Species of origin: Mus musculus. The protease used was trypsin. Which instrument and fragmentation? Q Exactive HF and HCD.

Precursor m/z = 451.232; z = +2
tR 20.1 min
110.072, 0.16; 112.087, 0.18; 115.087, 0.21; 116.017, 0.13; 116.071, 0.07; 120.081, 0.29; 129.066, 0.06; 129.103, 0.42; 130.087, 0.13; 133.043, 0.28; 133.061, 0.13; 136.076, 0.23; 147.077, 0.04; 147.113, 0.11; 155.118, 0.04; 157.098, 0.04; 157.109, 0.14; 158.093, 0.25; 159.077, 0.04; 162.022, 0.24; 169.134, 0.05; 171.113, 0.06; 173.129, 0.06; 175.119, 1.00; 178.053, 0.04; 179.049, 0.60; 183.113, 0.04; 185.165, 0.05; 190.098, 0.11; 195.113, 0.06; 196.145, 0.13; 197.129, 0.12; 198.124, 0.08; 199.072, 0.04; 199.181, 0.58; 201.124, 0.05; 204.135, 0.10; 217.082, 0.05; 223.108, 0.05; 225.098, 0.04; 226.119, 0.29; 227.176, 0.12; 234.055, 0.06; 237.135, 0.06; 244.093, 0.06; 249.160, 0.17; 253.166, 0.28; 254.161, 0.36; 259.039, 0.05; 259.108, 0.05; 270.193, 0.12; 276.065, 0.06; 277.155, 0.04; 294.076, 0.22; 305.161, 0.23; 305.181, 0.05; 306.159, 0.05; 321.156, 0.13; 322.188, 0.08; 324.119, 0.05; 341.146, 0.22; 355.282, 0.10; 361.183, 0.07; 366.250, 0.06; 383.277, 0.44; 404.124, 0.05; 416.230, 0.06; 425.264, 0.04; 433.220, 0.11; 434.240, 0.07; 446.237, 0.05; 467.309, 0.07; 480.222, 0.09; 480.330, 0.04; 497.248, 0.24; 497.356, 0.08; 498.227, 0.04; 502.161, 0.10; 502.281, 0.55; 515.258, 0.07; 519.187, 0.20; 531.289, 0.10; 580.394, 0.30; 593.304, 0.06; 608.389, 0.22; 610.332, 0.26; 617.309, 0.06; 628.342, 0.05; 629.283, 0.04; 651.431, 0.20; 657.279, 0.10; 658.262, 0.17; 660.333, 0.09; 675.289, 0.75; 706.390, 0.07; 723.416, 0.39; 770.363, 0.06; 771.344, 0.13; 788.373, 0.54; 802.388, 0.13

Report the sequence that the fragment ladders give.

Precursor (2+) at m/z 451.232: neutral mass 900.449 Da.

y series | from C-terminus | start H2O + H+ (19.018):
y1 179.049: +160.031 = C(+57.02)
y2 294.076: +115.027 = D
y4 519.187: +225.111 = possibly P + Q (order not shown)
y5 675.289: +156.102 = R
y6 788.373: +113.084 = L/I
What is left from the last y ion to MH+: 113.08 = L/I

b series, N-terminal end first, starting from the mass of a proton (1.007):
b2 227.176: +226.169 = tentatively L/I + L/I
b3 383.277: +156.101 = R
b4 480.330: +97.053 = P
b5 608.389: +128.059 = Q
b6 723.416: +115.027 = D
Beyond the last b ion, up to the whole peptide (MH+, less water): 160.03 = C(+57.02)

The peptide comes out as LLRPQDC[Carbamidomethyl], calculated mass 900.449 Da. Caveat: nothing in these steps tells L from I.

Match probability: 0.99
Fragment matches: 675.29 (y5), 179.05 (y1), 199.18 (a2), 788.37 (y6), 383.28 (b3), 723.42 (b6), 580.39 (a5), 133.04 (imm(C(cam))), 497.25 (int. RPQD), 341.15 (int. PQD), 608.39 (b5), 294.08 (y2), 519.19 (y4), 112.09 (imm(R-17)), 658.26 (y5-17), 771.34 (y6-17), 227.18 (b2), 502.16 (y4-17), 657.28 (y5-18), 355.28 (a3), 706.39 (b6-17), 770.36 (y6-18), 276.07 (y2-18), 366.25 (b3-17), 404.12 (y3-18), 480.33 (b4)